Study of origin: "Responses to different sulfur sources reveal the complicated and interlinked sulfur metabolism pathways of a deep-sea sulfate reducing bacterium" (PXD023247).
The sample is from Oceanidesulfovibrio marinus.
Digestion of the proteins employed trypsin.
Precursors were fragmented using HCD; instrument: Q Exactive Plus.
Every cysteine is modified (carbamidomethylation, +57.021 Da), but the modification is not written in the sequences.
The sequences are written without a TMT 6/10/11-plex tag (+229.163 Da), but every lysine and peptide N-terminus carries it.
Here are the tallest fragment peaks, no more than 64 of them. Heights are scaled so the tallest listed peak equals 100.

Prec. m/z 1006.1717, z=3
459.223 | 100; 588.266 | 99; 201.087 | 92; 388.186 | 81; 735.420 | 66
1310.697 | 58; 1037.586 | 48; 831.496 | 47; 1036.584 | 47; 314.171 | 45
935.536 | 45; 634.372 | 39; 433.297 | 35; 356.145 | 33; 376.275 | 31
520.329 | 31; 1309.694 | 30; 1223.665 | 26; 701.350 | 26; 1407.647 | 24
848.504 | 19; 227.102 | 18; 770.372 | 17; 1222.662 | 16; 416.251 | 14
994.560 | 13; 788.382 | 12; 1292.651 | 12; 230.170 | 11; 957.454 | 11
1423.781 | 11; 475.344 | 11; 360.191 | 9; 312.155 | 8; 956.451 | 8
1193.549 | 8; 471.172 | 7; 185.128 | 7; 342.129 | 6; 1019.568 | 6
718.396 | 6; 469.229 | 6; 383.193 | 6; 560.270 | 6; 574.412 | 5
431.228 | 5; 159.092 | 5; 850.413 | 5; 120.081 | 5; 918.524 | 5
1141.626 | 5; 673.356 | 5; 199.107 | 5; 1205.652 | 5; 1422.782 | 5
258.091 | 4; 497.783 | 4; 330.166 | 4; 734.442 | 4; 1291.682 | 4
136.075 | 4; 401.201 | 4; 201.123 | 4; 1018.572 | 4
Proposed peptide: GVAYDDLDDVDPEELFYPCVVK [90%]
PTMs: only the fixed ones
Monoisotopic mass: 3015.4829 Da
Matched intensity: 14%
Peaks accounted for: 120.081 is imm. F, 136.075 is imm. Y, 230.170 is intact tag, 376.275 is y1, 416.251 is y5++, 475.344 is y2, 497.783 is y6++, 574.412 is y3, 734.442 is y4, 831.496 is y5, 850.413 is b6, 994.560 is y6, 1141.626 is y7, 1193.549 is b9, 1407.647 is b11